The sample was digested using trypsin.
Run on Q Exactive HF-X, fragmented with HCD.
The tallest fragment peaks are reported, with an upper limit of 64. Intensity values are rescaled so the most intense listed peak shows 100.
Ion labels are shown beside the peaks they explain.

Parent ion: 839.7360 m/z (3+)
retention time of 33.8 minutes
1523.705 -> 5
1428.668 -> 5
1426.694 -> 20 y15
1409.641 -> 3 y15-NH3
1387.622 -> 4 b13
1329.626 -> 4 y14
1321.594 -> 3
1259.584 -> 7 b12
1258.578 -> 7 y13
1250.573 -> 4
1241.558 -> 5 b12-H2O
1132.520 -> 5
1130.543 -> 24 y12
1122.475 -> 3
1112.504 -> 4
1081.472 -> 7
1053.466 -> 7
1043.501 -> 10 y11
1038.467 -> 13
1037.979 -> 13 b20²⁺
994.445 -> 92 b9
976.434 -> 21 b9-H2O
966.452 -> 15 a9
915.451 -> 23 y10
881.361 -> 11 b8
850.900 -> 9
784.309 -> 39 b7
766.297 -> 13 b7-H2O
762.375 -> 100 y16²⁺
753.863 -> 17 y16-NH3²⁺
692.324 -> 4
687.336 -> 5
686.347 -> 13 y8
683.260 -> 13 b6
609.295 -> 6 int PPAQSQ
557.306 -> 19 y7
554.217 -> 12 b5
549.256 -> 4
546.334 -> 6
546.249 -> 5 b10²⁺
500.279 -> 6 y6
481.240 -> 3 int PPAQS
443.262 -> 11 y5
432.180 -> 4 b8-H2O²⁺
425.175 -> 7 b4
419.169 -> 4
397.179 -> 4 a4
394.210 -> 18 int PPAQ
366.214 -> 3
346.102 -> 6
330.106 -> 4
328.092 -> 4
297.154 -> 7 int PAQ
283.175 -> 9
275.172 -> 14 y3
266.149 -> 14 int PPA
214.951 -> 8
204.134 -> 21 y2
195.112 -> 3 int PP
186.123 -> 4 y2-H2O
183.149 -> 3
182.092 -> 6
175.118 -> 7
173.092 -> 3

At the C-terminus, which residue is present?
Lysine (K).

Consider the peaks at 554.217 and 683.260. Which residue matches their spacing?
Peak-to-peak difference 129.043; matches glutamate (E), residue mass 129.043.

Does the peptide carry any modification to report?
None to report.

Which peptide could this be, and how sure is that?
TEGHEETPLPPAQSQTQEGGPAAGK [99%]

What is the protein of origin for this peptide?
Microtubule-associated protein 6 (Map6, Q7TSJ2), residues 340 to 364.

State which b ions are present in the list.
b4, b5, b6, b7, b8, b9, b10, b12, b13 and b20.

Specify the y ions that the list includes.
y2, y3, y5, y6, y7, y8, y10, y11, y12, y13, y14, y15 and y16.

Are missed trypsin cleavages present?
Zero.